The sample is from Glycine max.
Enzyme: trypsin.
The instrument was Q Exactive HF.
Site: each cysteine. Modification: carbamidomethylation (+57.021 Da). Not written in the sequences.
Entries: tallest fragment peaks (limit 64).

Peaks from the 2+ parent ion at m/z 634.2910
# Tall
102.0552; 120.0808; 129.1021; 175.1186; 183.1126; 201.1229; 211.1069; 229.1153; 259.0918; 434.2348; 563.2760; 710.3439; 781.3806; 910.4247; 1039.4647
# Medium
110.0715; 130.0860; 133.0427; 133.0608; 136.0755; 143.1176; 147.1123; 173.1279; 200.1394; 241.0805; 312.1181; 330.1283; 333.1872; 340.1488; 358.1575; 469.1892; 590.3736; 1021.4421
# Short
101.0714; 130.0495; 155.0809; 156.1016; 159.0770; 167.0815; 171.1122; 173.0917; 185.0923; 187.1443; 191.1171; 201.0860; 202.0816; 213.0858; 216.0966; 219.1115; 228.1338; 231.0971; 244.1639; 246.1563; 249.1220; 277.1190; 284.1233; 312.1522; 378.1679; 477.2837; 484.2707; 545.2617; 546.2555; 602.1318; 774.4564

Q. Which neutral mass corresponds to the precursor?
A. The expression (m/z − 1.00728) × 2 evaluates to 1266.567 Da.

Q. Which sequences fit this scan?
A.
1. EVEEAFETSAR (confidence 0.99)

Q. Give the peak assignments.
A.
102.06	a1
120.08	immonium F
159.08	internal-SA
173.09	internal-EA-CO
175.12	y1
191.12	internal-AF-CO
201.09	internal-EA
201.12	a2
211.11	b2-H2O
213.09	internal-ET-H2O
219.11	internal-AF
229.12	b2
231.10	internal-ET
241.08	internal-EE-H2O
246.16	y2
249.12	internal-FE-CO
259.09	internal-EE
277.12	internal-FE
312.12	internal-EEA-H2O
330.13	internal-EEA
333.19	y3
340.15	b3-H2O
358.16	b3
434.23	y4
469.19	b4-H2O
545.26	y5-H2O
546.26	y5-NH3
563.28	y5
710.34	y6
781.38	y7
910.42	y8
1021.44	y9-H2O
1039.46	y9